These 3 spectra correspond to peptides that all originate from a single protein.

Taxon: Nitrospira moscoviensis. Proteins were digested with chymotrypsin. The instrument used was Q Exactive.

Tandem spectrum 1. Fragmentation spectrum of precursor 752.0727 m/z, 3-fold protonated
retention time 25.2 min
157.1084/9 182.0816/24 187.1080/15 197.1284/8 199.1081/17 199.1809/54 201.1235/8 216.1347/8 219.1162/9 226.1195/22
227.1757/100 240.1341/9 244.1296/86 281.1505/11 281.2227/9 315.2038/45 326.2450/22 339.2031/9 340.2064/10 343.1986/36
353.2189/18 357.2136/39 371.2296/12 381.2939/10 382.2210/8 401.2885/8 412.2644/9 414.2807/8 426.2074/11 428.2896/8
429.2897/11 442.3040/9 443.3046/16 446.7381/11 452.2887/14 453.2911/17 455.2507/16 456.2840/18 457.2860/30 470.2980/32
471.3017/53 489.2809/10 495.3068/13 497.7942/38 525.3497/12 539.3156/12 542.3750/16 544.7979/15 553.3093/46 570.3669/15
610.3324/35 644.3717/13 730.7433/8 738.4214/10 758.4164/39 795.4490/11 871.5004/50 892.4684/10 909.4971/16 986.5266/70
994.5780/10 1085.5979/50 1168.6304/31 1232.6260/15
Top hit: RPQIDKGNIM[Oxidation]VDLNNERLL (confidence 0.99)
Ions assigned: y2-H2O = 227.1757, internal-PQI = 339.2031, internal-IDK = 357.2136, b3 = 382.2210, y3 = 401.2885, b8-NH3^2 = 446.7381, b8^2 = 455.2507, b4 = 495.3068, b5 = 610.3324, y5 = 644.3717, precursor-CH4SO^3 = 730.7433, b6 = 738.4214, y6 = 758.4164, b7 = 795.4490, y7 = 871.5004, b8-NH3 = 892.4684, b8 = 909.4971, y8 = 986.5266, y9 = 1085.5979, y10-CH4SO = 1168.6304, y10 = 1232.6260

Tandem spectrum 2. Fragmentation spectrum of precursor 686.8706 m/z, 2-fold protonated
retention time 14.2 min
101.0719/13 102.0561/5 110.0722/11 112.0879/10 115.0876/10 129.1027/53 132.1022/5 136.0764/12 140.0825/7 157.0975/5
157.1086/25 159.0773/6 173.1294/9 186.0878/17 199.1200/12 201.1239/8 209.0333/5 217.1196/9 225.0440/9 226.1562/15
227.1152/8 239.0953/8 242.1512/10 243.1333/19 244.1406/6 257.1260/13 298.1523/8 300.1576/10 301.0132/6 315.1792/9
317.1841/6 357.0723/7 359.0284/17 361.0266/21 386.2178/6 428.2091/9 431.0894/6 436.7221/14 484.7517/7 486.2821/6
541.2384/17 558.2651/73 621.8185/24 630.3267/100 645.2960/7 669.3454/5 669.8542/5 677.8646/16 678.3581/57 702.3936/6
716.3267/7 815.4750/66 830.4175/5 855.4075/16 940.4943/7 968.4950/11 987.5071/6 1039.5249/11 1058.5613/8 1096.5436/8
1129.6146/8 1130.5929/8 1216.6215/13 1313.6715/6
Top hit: RSAAGDSARLAGQL (confidence 0.99)
Ions assigned: Imm-Q = 101.0719, Imm-R-NH3 = 112.0879, y1 = 132.1022, internal-SA = 159.0773, internal-GQ = 186.0878, b2-NH3 = 227.1152, y2-H2O = 242.1512, y2-NH3 = 243.1333, b2 = 244.1406, internal-AGQ = 257.1260, b3-NH3 = 298.1523, y3-NH3 = 300.1576, b3 = 315.1792, y3 = 317.1841, b4 = 386.2178, b9-NH3^2 = 428.2091, b9^2 = 436.7221, b10-NH3^2 = 484.7517, b6-NH3 = 541.2384, b6 = 558.2651, b7 = 645.2960, precursor-H2O^2 = 677.8646, precursor-NH3^2 = 678.3581, b8 = 716.3267, y8 = 815.4750, b9-NH3 = 855.4075, b10-NH3 = 968.4950, b11-NH3 = 1039.5249, y11 = 1058.5613, b12-NH3 = 1096.5436, y12 = 1129.6146, y13 = 1216.6215

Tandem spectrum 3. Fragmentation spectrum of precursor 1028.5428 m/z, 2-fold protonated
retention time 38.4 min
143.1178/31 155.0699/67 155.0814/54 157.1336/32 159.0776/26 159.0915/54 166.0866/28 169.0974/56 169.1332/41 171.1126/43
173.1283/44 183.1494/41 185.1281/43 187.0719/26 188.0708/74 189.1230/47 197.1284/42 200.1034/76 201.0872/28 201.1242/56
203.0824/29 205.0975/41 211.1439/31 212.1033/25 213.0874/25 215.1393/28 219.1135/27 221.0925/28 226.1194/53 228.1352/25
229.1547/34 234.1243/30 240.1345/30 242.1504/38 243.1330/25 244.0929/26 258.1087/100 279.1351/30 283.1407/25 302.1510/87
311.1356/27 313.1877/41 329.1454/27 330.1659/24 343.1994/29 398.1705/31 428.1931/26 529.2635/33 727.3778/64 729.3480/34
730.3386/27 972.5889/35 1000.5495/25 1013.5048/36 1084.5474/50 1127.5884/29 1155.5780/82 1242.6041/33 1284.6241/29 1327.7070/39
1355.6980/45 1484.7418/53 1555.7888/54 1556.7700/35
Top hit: AADLSAAEQRAASLEAQLAGL (confidence 0.99)
Ions assigned: y2-H2O = 171.1126, y2 = 189.1230, y3-H2O = 242.1504, b3 = 258.1087, internal-AEQ-H2O = 311.1356, internal-AQL = 313.1877, internal-AEQ = 329.1454, internal-SLE = 330.1659, internal-LSAA = 343.1994, b6 = 529.2635, b8 = 729.3480, b10 = 1013.5048, b11 = 1084.5474, a12 = 1127.5884, b12 = 1155.5780, b13 = 1242.6041, y13 = 1327.7070, b14 = 1355.6980, b15 = 1484.7418, b16 = 1555.7888

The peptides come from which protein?
Putative Outer membrane protein, OmpA/MotB family (NITMOv2_0198, A0A0K2G6R5).

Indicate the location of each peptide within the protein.
RSAAGDSARLAGQL (100-113), AADLSAAEQRAASLEAQLAGL (200-220), RPQIDKGNIMVDLNNERLL (281-299).

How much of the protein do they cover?
54 of 415 residues covered (13%).